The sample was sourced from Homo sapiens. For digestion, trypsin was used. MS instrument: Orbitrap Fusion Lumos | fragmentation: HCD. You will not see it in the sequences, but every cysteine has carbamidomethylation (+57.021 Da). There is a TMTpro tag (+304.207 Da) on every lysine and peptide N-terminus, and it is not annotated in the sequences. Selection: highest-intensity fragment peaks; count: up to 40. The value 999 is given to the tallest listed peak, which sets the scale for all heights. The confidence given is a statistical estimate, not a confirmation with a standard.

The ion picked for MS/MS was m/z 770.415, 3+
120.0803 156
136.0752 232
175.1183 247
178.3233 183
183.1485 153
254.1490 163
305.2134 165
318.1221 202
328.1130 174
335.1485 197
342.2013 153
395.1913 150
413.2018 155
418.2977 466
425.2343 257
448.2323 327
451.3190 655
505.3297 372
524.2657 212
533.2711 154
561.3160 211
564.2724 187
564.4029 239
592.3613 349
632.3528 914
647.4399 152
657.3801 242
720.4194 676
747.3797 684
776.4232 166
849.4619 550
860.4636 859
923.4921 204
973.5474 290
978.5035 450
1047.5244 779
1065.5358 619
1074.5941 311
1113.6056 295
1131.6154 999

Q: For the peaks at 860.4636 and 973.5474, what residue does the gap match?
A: The separation is 113.0838, consistent with leucine or isoleucine (L/I) at residue mass 113.0841.

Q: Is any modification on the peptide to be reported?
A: No modification to report.

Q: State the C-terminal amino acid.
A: R, arginine.

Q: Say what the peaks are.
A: 175.1183 [y1] | 305.2134 [tag ion] | 318.1221 [y2-NH3] | 335.1485 [y2] | 342.2013 [LLD internal] | 418.2977 [b1] | 448.2323 [y3] | 505.3297 [b2] | 561.3160 [y4] | 592.3613 [b3] | 632.3528 [y5] | 720.4194 [b4] | 747.3797 [y6] | 849.4619 [b5] | 860.4636 [y7] | 973.5474 [y8] | 978.5035 [b6] | 1047.5244 [b7-H2O] | 1065.5358 [b7] | 1074.5941 [y9] | 1113.6056 [y10-H2O] | 1131.6154 [y10]

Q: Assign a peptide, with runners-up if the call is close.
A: LSSQEESIGTLLDAIICR
Posterior probability: 99%

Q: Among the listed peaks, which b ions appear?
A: b1, b2, b3, b4, b5, b6 and b7.